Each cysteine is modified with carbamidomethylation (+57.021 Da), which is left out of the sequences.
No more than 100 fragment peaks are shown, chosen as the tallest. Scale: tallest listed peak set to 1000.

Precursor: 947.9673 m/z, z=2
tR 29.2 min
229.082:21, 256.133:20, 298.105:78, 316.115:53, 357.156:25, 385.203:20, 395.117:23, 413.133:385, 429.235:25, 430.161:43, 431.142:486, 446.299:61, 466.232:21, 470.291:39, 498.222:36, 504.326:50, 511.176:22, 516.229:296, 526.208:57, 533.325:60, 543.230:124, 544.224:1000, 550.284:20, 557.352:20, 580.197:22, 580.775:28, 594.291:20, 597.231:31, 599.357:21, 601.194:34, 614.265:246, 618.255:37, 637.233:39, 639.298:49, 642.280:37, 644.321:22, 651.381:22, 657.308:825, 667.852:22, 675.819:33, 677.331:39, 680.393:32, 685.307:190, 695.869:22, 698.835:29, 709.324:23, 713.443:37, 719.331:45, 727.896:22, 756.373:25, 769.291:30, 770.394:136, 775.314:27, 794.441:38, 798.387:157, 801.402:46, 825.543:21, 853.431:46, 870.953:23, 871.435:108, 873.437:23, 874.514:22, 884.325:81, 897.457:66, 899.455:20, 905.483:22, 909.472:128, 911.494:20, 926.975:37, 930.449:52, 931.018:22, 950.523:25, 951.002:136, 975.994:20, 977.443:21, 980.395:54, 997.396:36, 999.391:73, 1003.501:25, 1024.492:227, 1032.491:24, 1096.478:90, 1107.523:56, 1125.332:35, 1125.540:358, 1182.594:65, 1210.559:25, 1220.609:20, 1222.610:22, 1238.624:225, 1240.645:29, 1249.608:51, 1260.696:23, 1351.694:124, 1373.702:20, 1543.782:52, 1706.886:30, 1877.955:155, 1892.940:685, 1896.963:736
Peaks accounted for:
y4 446.30
y5 533.33
y6 680.39
y7 794.44
y8 909.47
y9 1024.49
y10 1125.54
y11 1238.62
y12 1351.69
b2 229.08
b3 316.12
b4 431.14
b5 544.22
b6 657.31
b7 770.39
b8 871.44
y10-H2O 1107.52
y11-H2O 1220.61
y12-NH3 2+ 667.85
b3-H2O 298.11
b4-H2O 413.13
b5-H2O 526.21
b6-H2O 639.30
b8-H2O 853.43
a5 516.23
int(SDII) 429.24
Candidate peptides:
1) [Formyl]-EASDIILTDDNFSSIVK: 0.90
Elemental formula: C82H131N19O32 | Calculated mass: 1893.9208 Da | Precursor mass error: -0.4 ppm | Matched intensity: 52% | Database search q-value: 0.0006 | Observed mass: 1893.920 Da

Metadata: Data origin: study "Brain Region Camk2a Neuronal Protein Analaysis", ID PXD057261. The analysed material came from Mus musculus. Conditions of this sample: extract: BONCAT-labelled protein enrichment (DBCO beads). enzyme=trypsin. The spectra were recorded on timsTOF Pro.